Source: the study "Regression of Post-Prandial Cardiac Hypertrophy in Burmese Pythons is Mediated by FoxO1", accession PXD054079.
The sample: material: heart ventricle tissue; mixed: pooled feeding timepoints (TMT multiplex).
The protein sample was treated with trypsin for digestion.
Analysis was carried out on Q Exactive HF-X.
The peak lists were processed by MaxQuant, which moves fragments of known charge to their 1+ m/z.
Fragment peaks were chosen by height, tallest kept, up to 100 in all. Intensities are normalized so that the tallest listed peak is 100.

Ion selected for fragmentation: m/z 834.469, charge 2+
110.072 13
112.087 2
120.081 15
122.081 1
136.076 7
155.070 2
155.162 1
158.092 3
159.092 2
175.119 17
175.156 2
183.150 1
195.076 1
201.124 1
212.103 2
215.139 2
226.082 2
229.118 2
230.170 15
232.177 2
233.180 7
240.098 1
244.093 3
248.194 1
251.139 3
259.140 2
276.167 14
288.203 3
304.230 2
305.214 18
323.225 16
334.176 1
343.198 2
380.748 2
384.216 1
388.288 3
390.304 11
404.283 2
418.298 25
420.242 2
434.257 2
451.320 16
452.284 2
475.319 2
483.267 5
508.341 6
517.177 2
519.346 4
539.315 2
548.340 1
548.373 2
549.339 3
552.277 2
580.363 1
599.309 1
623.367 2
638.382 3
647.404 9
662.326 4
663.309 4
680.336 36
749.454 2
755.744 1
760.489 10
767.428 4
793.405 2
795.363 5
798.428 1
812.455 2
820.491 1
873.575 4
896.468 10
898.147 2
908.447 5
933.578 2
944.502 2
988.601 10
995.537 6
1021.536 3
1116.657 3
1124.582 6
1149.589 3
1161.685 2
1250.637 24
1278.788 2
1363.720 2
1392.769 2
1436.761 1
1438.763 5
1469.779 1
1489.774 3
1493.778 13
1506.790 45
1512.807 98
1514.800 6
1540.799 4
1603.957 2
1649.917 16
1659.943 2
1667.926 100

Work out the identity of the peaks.
y1 +R	175.12
y2 +T	276.17
y4 +FE	552.28
y5 +Q	680.34
y6 +D	795.36
y7 +L	908.45
y8 +L	1021.54
y9 +Q	1149.59
y10 +T	1250.64
b1 +(tmtpro)-I	418.30
b2 +T	519.35
b3 +Q	647.40
b4 +L	760.49
b5 +L	873.58
b6 +D	988.60
b7 +Q	1116.66
b9 +FE	1392.77
y1-17	158.09
y2-17	259.14
y5-18	662.33
y5-17	663.31
a1	390.30
precursor	1667.93
TQL internal	343.20
imm(R-17)	112.09
imm(F)	120.08
cleaved tag	305.21

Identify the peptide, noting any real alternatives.
(tmtpro)-ITQLLDQFETR
Est. probability: 0.99
Other candidates: none